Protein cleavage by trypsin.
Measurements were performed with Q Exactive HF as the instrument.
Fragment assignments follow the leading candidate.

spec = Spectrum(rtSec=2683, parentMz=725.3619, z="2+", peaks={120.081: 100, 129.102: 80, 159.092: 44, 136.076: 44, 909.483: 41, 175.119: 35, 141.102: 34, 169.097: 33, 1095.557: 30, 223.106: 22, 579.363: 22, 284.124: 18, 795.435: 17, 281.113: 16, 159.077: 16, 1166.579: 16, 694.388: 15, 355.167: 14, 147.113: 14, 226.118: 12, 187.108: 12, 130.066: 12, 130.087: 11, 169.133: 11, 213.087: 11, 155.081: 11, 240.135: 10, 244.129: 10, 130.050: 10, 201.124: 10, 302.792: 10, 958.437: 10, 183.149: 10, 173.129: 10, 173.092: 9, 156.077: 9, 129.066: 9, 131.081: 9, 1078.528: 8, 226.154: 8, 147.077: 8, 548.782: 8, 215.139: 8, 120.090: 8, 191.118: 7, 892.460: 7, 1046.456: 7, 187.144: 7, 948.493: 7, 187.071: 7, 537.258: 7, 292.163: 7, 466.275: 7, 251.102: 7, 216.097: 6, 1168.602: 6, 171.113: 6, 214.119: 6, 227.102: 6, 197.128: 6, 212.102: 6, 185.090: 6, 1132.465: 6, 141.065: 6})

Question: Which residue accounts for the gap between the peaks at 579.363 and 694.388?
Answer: It works out to 115.025, which fits aspartate (D) (residue mass 115.027).

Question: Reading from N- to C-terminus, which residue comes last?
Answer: The residue is arginine (R).

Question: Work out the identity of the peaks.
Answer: y1 at 175.119; y3 at 466.275; y4 at 579.363; y5 at 694.388; y6 at 795.435; y7 at 909.483; y8 at 1095.557; b2 at 187.071; b3 at 284.124; y7-NH3 at 892.460; y8-NH3 at 1078.528; a2 at 159.077; imm Y at 136.076; imm W at 159.092

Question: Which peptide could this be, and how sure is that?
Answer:
- ADPAWNTDLYKR (secure, 99%)

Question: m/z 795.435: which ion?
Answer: The identity of the m/z 795.435 peak is y6: the last 6 residues (TDLYKR), charge 1+.